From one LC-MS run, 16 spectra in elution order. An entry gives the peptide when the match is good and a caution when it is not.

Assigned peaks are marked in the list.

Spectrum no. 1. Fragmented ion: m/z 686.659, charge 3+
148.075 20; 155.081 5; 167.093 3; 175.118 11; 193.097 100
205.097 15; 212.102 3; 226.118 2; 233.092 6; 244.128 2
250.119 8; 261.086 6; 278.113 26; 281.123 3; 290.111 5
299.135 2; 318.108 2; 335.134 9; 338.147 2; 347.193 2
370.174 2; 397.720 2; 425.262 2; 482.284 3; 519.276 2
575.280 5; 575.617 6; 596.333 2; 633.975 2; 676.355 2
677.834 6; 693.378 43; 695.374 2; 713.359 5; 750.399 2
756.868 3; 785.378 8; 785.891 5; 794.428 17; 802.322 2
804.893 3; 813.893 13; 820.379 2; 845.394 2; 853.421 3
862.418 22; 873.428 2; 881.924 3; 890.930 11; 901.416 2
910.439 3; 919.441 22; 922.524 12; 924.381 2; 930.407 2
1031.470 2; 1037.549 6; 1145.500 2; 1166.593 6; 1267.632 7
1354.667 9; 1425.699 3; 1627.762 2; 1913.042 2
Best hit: no reliable match

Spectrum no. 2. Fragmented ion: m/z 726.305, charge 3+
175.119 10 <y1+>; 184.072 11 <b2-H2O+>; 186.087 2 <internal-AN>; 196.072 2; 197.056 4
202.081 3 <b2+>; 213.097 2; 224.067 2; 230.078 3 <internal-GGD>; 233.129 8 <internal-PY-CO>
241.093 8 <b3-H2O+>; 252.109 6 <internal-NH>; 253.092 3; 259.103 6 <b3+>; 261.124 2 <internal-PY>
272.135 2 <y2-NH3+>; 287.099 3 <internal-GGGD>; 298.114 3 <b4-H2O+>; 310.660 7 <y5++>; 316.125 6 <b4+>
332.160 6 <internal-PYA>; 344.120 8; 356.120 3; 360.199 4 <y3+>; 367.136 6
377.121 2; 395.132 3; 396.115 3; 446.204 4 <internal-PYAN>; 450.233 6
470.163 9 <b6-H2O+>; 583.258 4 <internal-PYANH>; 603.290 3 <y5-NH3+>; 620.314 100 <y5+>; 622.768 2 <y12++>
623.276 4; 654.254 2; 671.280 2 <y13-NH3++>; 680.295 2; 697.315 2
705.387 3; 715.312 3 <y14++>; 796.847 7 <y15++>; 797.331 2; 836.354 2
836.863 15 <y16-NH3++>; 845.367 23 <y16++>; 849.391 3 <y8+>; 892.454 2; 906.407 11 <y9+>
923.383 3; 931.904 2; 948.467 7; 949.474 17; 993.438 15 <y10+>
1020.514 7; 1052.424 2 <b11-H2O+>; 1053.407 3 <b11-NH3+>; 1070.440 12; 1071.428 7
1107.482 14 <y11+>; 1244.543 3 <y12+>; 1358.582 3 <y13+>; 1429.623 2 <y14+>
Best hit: [+57.0215]-GSGGGDPYANHNSGGGDPYANR
Estimated confidence: weak
Next best: GSGGGD[+57.0215]PYANHNSGGGDPYANR (very weak)
Too few site-determining ions to place the modification firmly.

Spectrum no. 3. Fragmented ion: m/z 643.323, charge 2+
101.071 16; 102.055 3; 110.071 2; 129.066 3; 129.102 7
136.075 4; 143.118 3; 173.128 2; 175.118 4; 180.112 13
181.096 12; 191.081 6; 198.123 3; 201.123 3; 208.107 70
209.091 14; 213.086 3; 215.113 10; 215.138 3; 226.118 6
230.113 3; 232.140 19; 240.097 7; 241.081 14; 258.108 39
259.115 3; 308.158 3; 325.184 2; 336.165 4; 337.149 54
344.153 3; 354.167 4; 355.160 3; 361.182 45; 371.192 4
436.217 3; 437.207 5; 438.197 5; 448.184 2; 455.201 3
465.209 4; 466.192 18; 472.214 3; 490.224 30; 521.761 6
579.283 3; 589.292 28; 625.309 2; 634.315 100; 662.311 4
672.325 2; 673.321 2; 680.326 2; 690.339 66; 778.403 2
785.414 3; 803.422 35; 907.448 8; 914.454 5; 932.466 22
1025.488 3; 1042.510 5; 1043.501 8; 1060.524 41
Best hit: unknown

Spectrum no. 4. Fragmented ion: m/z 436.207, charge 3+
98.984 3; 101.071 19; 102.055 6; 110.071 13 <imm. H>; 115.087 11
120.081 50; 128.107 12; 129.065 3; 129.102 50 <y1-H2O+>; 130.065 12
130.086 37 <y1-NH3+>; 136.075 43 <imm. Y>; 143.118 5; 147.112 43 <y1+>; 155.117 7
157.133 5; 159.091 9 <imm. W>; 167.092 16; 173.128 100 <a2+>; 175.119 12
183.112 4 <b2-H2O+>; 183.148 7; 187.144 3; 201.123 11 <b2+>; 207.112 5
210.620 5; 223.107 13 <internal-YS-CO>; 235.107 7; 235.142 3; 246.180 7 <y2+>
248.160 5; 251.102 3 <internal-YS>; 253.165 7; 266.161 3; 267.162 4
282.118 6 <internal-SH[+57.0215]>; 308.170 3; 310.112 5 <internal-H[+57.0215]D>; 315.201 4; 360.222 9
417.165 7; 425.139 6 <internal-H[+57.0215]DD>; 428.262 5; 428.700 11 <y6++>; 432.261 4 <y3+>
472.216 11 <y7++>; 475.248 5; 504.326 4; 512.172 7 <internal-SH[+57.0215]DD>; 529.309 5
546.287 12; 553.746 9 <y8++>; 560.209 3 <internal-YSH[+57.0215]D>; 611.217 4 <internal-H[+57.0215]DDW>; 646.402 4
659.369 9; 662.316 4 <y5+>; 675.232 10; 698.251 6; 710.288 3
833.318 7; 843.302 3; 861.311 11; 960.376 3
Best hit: TVYSH[+57.0215]DDWVK
Estimated confidence: moderate

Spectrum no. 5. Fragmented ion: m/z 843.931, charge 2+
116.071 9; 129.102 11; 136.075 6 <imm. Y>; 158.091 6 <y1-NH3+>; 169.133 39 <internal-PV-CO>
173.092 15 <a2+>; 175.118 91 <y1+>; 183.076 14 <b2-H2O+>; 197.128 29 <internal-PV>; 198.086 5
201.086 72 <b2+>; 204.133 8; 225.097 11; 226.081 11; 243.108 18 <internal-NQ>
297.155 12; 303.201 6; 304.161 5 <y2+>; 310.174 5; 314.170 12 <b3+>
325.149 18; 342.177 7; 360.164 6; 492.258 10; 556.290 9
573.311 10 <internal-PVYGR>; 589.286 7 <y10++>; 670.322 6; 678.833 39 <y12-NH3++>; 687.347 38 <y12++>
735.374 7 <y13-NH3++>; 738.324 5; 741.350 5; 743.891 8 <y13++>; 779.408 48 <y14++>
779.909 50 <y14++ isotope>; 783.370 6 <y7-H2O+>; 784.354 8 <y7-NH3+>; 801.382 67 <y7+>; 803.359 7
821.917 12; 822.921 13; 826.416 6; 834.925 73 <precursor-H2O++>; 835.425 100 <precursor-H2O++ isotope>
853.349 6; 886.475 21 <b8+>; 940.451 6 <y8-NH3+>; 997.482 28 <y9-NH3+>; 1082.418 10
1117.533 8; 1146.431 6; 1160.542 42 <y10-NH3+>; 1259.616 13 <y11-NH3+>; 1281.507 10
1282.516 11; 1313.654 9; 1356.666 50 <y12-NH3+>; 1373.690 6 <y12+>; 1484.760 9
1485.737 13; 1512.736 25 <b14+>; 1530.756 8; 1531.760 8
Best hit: EALPVYGRPGTNQER
Estimated confidence: very strong
Modified residues: none | Calculated monoisotopic mass: 1685.8485 Da | Matched intensity: 77% | Source protein: Nucleoside diphosphate kinase (PTTT1_LOCUS5906, A0A8J9X075)

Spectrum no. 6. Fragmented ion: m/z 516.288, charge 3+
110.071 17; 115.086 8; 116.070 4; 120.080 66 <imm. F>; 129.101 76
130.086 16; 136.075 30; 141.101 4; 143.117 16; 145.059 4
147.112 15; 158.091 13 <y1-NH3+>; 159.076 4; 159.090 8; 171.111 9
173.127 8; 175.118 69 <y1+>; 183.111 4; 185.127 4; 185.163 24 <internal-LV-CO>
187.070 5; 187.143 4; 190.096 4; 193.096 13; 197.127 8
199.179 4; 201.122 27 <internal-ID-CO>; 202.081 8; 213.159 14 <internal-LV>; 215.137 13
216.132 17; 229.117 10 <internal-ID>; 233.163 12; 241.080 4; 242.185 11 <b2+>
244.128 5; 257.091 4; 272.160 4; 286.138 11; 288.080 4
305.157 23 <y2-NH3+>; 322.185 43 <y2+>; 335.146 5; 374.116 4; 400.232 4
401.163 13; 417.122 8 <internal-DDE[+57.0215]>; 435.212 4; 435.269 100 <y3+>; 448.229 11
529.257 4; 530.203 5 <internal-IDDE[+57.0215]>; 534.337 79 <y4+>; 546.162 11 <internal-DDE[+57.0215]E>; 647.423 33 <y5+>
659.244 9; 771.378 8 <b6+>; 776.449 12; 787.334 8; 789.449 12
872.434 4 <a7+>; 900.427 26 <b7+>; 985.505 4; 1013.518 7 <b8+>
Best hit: IKIDDE[+57.0215]ELVLFR
Estimated confidence: very weak
Next best: [+57.0215]-IKIDDEELVLFR (very weak); IKIDD[+57.0215]EELVLFR (very weak); IKID[+57.0215]DEELVLFR (very weak)
Too few site-determining ions to place the modification firmly.

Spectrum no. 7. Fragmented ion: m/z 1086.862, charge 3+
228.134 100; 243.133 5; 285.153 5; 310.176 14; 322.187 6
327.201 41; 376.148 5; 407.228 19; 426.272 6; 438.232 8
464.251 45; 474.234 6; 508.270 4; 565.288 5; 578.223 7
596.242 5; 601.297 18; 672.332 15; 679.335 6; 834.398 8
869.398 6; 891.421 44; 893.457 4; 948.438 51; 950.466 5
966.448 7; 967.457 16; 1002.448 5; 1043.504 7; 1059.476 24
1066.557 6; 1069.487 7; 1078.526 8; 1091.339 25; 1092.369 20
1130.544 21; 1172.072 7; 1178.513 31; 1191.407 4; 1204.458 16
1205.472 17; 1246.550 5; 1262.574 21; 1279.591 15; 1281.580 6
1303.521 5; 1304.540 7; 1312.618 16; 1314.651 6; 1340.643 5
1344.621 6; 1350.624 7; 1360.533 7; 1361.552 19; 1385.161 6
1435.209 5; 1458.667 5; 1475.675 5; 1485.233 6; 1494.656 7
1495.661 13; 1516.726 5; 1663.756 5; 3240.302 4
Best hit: no confident match

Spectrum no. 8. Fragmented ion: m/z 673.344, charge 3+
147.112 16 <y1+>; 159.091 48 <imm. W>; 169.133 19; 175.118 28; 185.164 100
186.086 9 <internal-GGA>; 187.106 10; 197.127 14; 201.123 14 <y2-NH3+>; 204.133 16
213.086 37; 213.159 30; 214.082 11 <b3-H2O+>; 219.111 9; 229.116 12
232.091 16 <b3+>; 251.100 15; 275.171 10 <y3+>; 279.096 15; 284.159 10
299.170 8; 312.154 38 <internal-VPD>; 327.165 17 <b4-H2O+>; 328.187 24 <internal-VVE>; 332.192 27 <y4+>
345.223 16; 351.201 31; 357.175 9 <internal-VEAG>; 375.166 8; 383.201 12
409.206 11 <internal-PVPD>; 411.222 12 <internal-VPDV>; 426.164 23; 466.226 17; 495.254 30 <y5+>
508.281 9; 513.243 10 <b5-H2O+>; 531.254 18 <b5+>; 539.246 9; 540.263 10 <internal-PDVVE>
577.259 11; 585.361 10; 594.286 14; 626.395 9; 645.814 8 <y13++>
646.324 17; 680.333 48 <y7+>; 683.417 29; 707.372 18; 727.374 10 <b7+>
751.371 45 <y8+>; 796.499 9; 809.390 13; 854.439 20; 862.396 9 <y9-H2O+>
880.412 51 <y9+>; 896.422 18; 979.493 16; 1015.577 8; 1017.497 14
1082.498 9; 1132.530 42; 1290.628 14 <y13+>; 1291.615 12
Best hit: SGSIWPVPDVVEAGQYGGAK selected as M+1
Estimated confidence: very strong
Modified residues: none | Calculated monoisotopic mass: 2015.9953 Da | Matched intensity: 42% | Source protein: Uncharacterized protein (PHATR_43939, B5Y4U4)

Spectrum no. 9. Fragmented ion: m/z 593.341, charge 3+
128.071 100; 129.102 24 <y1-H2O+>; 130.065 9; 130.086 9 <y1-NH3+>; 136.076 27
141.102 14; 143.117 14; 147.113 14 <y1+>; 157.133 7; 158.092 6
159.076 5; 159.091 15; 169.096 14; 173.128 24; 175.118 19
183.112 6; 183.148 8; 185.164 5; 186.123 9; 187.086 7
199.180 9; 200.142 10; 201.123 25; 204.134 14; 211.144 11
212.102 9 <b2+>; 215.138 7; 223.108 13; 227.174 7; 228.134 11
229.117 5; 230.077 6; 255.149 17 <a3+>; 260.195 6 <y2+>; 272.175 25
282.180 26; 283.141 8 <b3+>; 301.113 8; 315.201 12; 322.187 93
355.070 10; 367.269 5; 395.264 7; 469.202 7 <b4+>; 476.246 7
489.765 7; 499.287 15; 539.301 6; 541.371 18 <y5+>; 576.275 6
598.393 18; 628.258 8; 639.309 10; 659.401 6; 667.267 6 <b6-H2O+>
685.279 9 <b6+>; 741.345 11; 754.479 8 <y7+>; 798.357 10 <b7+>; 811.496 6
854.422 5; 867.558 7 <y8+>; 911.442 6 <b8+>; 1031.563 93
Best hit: NPAE[+57.0215]SEIIINVPLAIK
Estimated confidence: very weak

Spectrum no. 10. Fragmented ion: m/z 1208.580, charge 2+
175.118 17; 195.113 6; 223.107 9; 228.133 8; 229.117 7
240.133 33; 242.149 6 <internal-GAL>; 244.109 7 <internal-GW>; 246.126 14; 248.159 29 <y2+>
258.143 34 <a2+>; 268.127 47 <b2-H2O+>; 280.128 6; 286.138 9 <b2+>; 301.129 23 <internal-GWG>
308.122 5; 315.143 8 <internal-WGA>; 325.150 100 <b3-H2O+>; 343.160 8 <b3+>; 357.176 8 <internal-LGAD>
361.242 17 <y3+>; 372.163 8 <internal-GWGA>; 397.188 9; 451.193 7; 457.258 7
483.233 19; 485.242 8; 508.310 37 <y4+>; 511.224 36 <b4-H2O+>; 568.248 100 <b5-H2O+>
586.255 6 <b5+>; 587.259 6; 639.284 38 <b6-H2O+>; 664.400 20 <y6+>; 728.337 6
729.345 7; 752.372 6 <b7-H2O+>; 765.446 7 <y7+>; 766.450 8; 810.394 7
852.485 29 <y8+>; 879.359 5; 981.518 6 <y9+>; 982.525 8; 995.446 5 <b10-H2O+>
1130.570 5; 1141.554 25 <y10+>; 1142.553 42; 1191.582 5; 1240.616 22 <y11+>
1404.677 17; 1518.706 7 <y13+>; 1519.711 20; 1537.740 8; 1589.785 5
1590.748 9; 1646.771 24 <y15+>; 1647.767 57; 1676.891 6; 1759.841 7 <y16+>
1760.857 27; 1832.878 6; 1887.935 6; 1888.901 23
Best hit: E[+57.0215]VGWGALGADYVC[+57.0215]ESTGVFLTK
Estimated confidence: moderate

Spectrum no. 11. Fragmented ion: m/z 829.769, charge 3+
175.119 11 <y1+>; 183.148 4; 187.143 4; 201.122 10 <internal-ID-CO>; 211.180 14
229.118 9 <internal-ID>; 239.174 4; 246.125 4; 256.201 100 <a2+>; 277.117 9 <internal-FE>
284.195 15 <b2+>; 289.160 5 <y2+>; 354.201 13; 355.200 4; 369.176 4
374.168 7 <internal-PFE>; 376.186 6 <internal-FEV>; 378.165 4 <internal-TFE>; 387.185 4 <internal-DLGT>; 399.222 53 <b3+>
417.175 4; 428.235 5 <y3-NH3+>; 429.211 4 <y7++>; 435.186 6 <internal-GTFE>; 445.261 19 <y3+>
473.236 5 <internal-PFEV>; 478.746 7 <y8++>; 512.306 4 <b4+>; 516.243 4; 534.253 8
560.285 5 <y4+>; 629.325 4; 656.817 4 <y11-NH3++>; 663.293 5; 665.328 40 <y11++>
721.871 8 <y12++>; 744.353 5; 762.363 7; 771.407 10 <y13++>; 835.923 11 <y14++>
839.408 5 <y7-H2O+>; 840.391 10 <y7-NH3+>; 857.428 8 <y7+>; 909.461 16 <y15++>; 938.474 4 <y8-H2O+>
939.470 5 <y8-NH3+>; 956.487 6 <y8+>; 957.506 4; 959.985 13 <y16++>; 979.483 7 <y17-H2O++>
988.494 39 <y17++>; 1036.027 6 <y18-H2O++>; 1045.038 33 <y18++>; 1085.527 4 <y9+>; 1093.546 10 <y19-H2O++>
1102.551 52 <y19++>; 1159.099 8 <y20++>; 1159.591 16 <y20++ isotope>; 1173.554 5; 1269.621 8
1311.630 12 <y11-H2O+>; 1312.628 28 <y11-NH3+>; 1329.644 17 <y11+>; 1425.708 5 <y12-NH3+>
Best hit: [+57.0215]-LIDLGTFEVIPFEVPAEDRNR
Estimated confidence: strong
Modified residues: carbamidomethylation on the N-terminus | Calculated monoisotopic mass: 2486.2805 Da | Matched intensity: 87% | Source protein: GLNA, glutamine synthase (GLNA, B7G6Q6)

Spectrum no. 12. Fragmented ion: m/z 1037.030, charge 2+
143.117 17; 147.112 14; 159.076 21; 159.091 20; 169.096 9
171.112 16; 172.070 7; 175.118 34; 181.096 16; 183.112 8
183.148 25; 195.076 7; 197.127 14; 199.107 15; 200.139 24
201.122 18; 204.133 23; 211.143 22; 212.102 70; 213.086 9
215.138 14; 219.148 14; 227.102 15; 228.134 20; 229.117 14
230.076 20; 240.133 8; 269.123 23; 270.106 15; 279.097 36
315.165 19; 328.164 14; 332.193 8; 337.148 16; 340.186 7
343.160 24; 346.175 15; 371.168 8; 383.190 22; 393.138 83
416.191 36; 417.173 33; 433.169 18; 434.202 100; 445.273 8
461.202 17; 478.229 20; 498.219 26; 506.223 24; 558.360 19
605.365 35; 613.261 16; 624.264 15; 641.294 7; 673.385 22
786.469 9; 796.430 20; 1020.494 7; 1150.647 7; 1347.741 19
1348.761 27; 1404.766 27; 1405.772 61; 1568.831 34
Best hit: none found

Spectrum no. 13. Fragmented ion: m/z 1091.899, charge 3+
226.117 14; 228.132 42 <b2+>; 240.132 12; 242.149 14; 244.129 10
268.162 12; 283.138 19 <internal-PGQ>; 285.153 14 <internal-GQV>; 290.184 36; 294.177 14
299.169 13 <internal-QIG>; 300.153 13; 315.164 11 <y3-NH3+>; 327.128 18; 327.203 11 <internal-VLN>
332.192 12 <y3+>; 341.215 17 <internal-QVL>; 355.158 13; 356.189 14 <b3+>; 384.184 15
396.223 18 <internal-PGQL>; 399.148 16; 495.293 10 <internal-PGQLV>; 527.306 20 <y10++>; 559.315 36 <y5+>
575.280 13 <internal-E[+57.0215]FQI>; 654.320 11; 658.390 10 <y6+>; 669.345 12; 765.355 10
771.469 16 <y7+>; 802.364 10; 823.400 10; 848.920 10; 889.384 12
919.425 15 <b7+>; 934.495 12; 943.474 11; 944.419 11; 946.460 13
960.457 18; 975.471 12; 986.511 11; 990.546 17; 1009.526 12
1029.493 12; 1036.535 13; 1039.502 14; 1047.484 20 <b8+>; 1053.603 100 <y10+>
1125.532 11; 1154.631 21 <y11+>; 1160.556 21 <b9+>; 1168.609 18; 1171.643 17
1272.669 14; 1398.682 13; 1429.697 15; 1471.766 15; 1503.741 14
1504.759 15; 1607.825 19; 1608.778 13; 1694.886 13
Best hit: INQETE[+57.0215]FQIGQVLNVDSFTPGQLVNIQGK
Estimated confidence: very weak
Next best: INQE[+57.0215]TEFQIGQVLNVDSFTPGQLVNIQGK (very weak)
Too few site-determining ions to place the modification firmly.

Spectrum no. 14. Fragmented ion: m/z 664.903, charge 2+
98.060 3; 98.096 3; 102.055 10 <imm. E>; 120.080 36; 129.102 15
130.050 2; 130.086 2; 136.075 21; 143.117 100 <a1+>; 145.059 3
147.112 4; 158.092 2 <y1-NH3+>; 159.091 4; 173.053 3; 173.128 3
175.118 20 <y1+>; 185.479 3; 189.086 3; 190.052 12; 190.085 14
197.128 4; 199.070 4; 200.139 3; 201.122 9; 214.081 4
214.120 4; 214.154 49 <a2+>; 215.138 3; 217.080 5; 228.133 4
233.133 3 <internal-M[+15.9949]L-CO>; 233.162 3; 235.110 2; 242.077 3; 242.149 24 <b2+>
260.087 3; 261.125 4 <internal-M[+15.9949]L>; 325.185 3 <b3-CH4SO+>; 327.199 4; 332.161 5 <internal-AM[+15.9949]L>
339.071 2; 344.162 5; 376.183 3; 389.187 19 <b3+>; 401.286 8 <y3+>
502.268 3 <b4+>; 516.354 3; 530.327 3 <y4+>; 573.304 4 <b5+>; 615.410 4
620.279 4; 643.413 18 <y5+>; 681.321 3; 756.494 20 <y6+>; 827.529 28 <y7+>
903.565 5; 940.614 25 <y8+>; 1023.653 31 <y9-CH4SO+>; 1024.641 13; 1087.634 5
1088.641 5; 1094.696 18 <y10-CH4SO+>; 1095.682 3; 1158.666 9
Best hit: [+57.0215]-LAM[+15.9949]LAILELLR
Estimated confidence: moderate

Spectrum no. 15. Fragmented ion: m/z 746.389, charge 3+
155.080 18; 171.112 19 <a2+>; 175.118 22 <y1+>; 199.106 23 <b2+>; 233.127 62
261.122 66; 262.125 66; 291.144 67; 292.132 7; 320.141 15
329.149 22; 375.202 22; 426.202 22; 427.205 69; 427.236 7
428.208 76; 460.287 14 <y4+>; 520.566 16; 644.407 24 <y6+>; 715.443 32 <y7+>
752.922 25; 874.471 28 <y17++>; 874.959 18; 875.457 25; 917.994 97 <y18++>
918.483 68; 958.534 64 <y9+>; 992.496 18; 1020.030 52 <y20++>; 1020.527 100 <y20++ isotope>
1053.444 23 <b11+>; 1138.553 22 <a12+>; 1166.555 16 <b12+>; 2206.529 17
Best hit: TPGFSGADLANLLNEAAILATR plus a sodium ion in place of a proton (+21.982 Da), site not determined
Estimated confidence: weak

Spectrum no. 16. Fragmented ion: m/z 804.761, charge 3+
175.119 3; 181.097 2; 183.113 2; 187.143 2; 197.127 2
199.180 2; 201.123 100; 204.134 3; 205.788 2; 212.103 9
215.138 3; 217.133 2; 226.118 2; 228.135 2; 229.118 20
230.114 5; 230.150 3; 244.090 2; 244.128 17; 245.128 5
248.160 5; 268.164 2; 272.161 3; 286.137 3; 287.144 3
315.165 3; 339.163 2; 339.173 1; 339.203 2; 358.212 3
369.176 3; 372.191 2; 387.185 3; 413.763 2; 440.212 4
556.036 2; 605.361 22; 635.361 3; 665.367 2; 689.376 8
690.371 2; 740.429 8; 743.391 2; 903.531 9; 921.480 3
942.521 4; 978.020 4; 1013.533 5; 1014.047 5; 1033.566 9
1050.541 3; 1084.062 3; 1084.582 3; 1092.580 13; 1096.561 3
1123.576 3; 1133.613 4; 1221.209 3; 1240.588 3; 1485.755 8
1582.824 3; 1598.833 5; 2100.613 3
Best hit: not identified

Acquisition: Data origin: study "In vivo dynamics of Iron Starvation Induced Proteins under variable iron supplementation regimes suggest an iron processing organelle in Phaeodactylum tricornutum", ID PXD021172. Organism: Phaeodactylum tricornutum. Sample conditions: material: cells. Enzyme used for proteolysis: trypsin. The instrument used was Q Exactive Plus.